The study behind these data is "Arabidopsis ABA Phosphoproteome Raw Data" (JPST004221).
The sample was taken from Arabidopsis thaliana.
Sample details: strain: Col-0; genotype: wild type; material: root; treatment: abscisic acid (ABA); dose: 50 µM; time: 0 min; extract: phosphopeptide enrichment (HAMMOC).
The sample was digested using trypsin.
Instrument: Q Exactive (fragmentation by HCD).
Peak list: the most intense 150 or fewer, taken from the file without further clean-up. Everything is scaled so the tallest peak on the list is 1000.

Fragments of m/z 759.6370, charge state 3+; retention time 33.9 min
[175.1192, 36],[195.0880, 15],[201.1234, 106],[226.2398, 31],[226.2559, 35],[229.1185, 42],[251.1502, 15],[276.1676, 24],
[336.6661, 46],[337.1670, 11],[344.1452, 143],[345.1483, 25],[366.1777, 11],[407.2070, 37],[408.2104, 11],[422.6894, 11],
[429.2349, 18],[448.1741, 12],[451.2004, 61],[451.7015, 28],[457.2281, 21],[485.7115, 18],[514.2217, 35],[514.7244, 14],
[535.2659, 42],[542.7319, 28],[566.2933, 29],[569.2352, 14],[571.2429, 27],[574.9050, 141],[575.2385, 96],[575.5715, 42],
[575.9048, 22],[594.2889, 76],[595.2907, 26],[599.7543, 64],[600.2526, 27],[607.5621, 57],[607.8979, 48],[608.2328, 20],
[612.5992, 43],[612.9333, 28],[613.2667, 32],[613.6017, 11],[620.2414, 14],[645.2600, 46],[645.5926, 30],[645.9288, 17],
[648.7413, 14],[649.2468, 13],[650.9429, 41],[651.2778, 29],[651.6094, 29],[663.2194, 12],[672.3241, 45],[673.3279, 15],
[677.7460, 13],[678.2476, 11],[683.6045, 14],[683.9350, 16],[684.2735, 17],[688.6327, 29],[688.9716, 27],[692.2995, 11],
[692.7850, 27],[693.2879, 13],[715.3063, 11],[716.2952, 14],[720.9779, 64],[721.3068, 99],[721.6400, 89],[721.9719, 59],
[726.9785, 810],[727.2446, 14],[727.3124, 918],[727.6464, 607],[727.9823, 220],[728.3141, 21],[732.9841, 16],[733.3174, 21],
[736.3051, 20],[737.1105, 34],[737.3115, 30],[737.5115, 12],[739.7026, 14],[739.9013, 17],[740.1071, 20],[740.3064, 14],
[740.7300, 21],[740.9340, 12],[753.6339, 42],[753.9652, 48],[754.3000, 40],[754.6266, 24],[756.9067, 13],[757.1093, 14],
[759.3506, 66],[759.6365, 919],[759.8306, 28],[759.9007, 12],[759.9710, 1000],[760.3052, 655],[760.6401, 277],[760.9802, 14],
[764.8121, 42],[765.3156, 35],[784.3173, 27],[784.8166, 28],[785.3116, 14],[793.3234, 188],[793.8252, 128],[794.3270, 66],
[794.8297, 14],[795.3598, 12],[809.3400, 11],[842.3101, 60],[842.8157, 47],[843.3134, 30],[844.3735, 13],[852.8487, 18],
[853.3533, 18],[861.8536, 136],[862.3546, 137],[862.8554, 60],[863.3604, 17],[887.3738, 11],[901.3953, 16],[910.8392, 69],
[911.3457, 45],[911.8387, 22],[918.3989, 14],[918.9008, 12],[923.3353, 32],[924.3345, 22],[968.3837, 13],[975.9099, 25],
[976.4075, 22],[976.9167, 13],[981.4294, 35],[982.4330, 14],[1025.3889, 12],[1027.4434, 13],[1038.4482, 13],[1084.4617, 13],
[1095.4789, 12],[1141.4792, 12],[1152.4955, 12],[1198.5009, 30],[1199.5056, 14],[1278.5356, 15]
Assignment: DIDIHGGSGEGGGGS[Phospho]GGDHQMTR (prob. 99%)
Modified residues: phosphorylation on S15 | Monoisotopic mass: 2275.8914 Da | Intensity explained: 82% | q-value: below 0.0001 | Protein: AT-hook motif nuclear-localized protein 24 (AHL24, O49662) | Species: Arabidopsis thaliana | Measured neutral mass: 2275.889 Da
Matched peaks: 175.12 -> y1; 195.09 -> internal HG; 201.12 -> a2; 229.12 -> b2; 251.15 -> internal IH; 276.17 -> y2; 336.67 -> y5^2+; 337.17 -> y5^2+ iso1; 344.15 -> b3; 345.15 -> b3 iso1; 366.18 -> internal DIH; 407.21 -> y3; 408.21 -> y3 iso1; 422.69 -> y7^2+; 429.23 -> a4; 451.20 -> y8^2+; 451.70 -> y8^2+ iso1; 457.23 -> b4; 485.71 -> y9-H3PO4^2+; 514.22 -> y10-H3PO4^2+; 514.72 -> y10-H3PO4^2+ iso1; 535.27 -> y4; 542.73 -> y11-H3PO4^2+; 566.29 -> a5; 571.24 -> y12-H3PO4^2+; 594.29 -> b5; 595.29 -> b5 iso1; 599.75 -> y13-H3PO4^2+; 600.25 -> y13-H3PO4^2+ iso1; 645.26 -> y20^3+; 645.59 -> y20^3+ iso1; 645.93 -> y20^3+ iso2; 648.74 -> y13^2+; 649.25 -> y13^2+ iso1; 672.32 -> y5; 673.33 -> y5 iso1; 683.60 -> y21^3+; 683.94 -> y21^3+ iso1; 684.27 -> y21^3+ iso2; 692.79 -> y15-H3PO4^2+; 693.29 -> y15-H3PO4^2+ iso1; 726.98 -> precursor-H3PO4^3+; 727.31 -> precursor-H3PO4^3+ iso1; 727.65 -> precursor-H3PO4^3+ iso2; 727.98 -> precursor-H3PO4^3+ iso3; 736.31 -> y16-H3PO4^2+; 753.63 -> precursor-H2O^3+; 753.97 -> precursor-H2O^3+ iso1; 754.30 -> precursor-H2O^3+ iso2; 759.64 -> precursor^3+; 759.97 -> precursor^3+ iso1; 760.31 -> precursor^3+ iso2; 760.64 -> precursor^3+ iso3; 764.81 -> y17-H3PO4^2+; 765.32 -> y17-H3PO4^2+ iso1; 793.32 -> y18-H3PO4^2+; 793.83 -> y18-H3PO4^2+ iso1; 794.33 -> y18-H3PO4^2+ iso2; 794.83 -> y18-H3PO4^2+ iso3; 795.36 -> b8; 842.31 -> y18^2+; 842.82 -> y18^2+ iso1; 843.31 -> y18^2+ iso2; 844.37 -> y7; 861.85 -> y19-H3PO4^2+; 862.35 -> y19-H3PO4^2+ iso1; 862.86 -> y19-H3PO4^2+ iso2; 863.36 -> y19-H3PO4^2+ iso3; 901.40 -> y8; 910.84 -> y19^2+; 911.35 -> y19^2+ iso1; 918.40 -> y20-H3PO4^2+; 918.90 -> y20-H3PO4^2+ iso1; 975.91 -> y21-H3PO4^2+; 976.41 -> y21-H3PO4^2+ iso1; 976.92 -> y21-H3PO4^2+ iso2; 981.43 -> b10; 982.43 -> b10 iso1; 1027.44 -> y10-H3PO4; 1038.45 -> b11; 1084.46 -> y11-H3PO4; 1095.48 -> b12; 1141.48 -> y12-H3PO4; 1152.50 -> b13; 1198.50 -> y13-H3PO4; 1199.51 -> y13-H3PO4 iso1; 1278.54 -> b15-H3PO4